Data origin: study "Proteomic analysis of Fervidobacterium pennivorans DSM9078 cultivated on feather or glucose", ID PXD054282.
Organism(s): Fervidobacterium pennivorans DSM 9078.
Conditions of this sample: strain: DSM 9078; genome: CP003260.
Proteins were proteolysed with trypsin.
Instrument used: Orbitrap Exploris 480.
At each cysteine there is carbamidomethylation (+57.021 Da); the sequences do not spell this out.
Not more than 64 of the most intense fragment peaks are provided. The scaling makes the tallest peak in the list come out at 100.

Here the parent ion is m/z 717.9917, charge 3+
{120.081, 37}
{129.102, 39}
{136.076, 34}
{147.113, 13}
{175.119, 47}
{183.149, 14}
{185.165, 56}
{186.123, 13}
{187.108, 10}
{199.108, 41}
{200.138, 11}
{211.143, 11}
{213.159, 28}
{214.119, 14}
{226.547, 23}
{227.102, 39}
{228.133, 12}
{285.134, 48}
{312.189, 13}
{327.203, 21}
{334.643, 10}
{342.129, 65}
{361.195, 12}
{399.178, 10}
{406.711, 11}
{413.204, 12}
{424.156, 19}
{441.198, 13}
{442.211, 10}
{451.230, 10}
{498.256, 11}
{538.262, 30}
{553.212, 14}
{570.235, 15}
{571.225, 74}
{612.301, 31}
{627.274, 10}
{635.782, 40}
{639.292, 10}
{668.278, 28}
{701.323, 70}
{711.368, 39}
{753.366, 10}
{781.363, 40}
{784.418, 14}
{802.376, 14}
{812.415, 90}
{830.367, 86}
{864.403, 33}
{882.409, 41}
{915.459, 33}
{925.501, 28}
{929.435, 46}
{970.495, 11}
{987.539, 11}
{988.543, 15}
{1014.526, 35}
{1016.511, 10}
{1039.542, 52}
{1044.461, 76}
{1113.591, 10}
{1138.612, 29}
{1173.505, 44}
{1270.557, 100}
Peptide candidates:
1. FHNGN(deam)PLTPEDVEYSFER (uncertain)
2. FHN(deam)GNPLTPEDVEYSFER (uncertain)
Same sequence; the site is what is uncertain.
Protein match: ABC-type dipeptide transport system, periplasmic component (Ferpe_0761, H9UBI5) | Protein positions: 101-118 | Organism: Fervidobacterium pennivorans
Fragment annotation (top candidate): 120.08 imm F, 136.08 imm Y, 175.12 y1, 183.15 internal PL-CO, 199.11 internal TP, 211.14 internal PL, 227.10 internal PE, 285.13 b2, 312.19 internal PLT, 334.64 b6++, 342.13 internal PED, 399.18 b3, 424.16 internal HNGN(deam), 441.20 internal PEDV, 451.23 y3, 538.26 y4, 553.21 b5-H2O, 571.23 b5, 627.27 y10-NH3++, 635.78 y10++, 668.28 b6, 701.32 y5, 753.37 a7, 781.36 b7, 830.37 y6, 864.40 b8-H2O, 882.41 b8, 929.44 y7, 1044.46 y8, 1173.51 y9, 1270.56 y10